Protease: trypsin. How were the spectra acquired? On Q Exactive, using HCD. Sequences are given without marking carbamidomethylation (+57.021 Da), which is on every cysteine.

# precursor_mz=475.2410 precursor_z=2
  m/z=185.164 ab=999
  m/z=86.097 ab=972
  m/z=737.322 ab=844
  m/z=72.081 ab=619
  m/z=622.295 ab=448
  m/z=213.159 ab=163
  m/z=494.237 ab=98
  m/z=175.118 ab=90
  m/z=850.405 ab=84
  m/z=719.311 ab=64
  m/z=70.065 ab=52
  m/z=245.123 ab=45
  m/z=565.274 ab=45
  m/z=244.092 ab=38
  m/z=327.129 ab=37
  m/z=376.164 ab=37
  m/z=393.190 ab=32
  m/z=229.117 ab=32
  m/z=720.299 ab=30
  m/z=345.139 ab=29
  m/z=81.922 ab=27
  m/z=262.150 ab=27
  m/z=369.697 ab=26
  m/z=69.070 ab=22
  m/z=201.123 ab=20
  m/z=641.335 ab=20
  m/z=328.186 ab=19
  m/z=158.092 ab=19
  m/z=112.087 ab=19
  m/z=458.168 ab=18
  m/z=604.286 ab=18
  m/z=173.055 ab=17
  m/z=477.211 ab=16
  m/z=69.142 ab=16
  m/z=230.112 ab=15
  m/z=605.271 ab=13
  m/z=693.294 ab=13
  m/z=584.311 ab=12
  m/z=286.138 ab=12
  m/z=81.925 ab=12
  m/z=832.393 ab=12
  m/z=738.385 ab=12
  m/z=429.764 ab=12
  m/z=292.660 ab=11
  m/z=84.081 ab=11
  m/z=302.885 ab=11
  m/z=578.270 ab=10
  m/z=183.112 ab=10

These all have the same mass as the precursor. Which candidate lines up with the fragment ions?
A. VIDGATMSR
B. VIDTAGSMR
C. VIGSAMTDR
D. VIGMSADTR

VIDGATMSR, candidate A. Counting the matched b and y ions gives 10 for A, 7 for B, 4 for C and 4 for D.

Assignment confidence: 0.99
What each peak is: 175.12 is y1; 262.15 is y2; 393.19 is y3; 494.24 is y4; 565.27 is y5; 622.30 is y6; 737.32 is y7; 850.41 is y8; 213.16 is b2; 328.19 is b3; 158.09 is y1-NH3; 245.12 is y2-NH3; 376.16 is y3-NH3; 477.21 is y4-NH3; 604.29 is y6-H2O; 605.27 is y6-NH3; 719.31 is y7-H2O; 720.30 is y7-NH3; 832.39 is y8-H2O; 185.16 is a2; 173.06 is internal DG; 201.12 is internal ID-CO; 229.12 is internal ID; 230.11 is internal GAT; 244.09 is internal DGA; 286.14 is internal IDG; 345.14 is internal DGAT; 72.08 is imm(V); 86.10 is imm(L/I); 112.09 is imm(R-NH3)